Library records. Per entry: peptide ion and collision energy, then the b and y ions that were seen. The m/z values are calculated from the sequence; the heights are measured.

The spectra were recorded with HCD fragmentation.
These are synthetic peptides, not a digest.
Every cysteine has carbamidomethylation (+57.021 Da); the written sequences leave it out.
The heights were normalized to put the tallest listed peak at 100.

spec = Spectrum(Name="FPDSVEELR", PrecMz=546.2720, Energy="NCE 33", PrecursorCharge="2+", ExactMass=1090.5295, x=np.array([175.119, 245.128, 288.203, 360.155, 417.246, 447.187, 472.738, 546.288, 645.357, 675.298, 732.389, 804.341, 847.416, 944.468]), relInt=np.array([10.3, 7.6, 20.1, 4.9, 7.9, 2.1, 81.5, 31.9, 15.2, 0.8, 58.9, 3.9, 100.0, 35.5]), ion=["y1", "b2", "y2", "b3", "y3", "b4", "y8^2", "y4", "y5", "b6", "y6", "b7", "y7", "y8"])

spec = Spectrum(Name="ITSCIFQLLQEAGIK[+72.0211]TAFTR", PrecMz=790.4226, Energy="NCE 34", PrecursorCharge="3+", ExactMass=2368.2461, x=np.array([175.119, 215.139, 276.167, 302.171, 398.222, 423.235, 454.764, 494.272, 595.320, 795.436, 908.520, 965.541, 1036.579, 1165.621, 1204.639, 1293.680, 1333.682, 1406.764, 1519.848]), relInt=np.array([22.8, 23.2, 11.7, 5.3, 4.8, 24.5, 4.2, 27.6, 59.1, 78.0, 18.3, 100.0, 54.4, 47.1, 9.8, 29.8, 10.0, 9.2, 3.3]), ion=["y1", "b2", "y2", "b3", "y6^2", "y3", "y7^2", "y4", "y5", "y6", "y7", "y8", "y9", "y10", "b10", "y11", "b11", "y12", "y13"])

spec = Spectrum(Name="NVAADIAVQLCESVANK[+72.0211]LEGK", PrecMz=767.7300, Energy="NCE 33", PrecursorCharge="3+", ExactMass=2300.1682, x=np.array([147.113, 204.134, 214.119, 285.156, 333.177, 356.193, 446.261, 471.220, 584.304, 646.377, 655.341, 754.409, 760.420, 831.457, 882.468, 930.525, 995.552, 1017.557, 1146.600]), relInt=np.array([28.1, 49.7, 100.0, 47.4, 42.4, 15.6, 42.4, 27.8, 35.4, 25.7, 51.4, 30.0, 52.4, 99.2, 11.8, 27.5, 9.2, 57.7, 39.3]), ion=["y1", "y2", "b2", "b3", "y3", "b4", "y4", "b5", "b6", "y5", "b7", "b8", "y6", "y7", "b9", "y8", "b10", "y9", "y10"])

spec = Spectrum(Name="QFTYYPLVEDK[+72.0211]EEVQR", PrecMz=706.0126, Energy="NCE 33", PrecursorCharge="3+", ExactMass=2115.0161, x=np.array([175.119, 276.134, 303.178, 377.182, 402.246, 430.727, 531.289, 540.245, 660.331, 703.309, 800.361, 860.447, 913.445, 975.474, 1104.517, 1203.585, 1256.583, 1316.669]), relInt=np.array([88.2, 14.2, 39.2, 14.5, 34.7, 7.1, 45.2, 16.3, 73.6, 40.2, 8.7, 56.8, 14.5, 76.2, 100.0, 46.1, 12.4, 11.5]), ion=["y1", "b2", "y2", "b3", "y3", "y6^2", "y4", "b4", "y5", "b5", "b6", "y6", "b7", "y7", "y8", "y9", "b10", "y10"])

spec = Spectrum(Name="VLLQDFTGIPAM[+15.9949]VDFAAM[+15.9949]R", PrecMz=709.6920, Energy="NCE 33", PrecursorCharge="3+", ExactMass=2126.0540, x=np.array([175.119, 213.160, 322.154, 326.244, 393.191, 454.302, 464.229, 486.717, 569.329, 570.762, 611.297, 716.398, 726.324, 825.392, 874.467, 972.428, 987.551, 1043.465, 1140.518]), relInt=np.array([100.0, 9.4, 1.7, 1.6, 4.6, 1.6, 6.2, 2.1, 1.4, 17.9, 11.6, 0.9, 19.0, 14.3, 6.6, 6.4, 3.8, 4.6, 7.9]), ion=["y1", "b2", "y2", "b3", "y3", "b4", "y4", "y8^2", "b5", "y10^2", "y5", "b6", "y6", "y7", "b8", "y8", "b9", "y9", "y10"])

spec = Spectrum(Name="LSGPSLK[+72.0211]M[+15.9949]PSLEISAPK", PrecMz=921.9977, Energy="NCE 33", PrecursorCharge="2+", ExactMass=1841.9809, x=np.array([147.113, 201.123, 244.166, 258.145, 315.203, 355.198, 402.235, 442.230, 515.319, 555.314, 755.430, 793.429, 844.477, 941.530, 999.518, 1088.566, 1288.682, 1585.851]), relInt=np.array([65.4, 19.4, 82.7, 60.8, 17.6, 13.7, 24.1, 14.2, 8.6, 8.0, 10.2, 37.8, 54.2, 100.0, 27.1, 36.7, 21.5, 25.4]), ion=["y1", "b2", "y2", "b3", "y3", "b4", "y4", "b5", "y5", "b6", "b7", "y14^2", "y8", "y9", "b9", "y10", "y11", "y14"])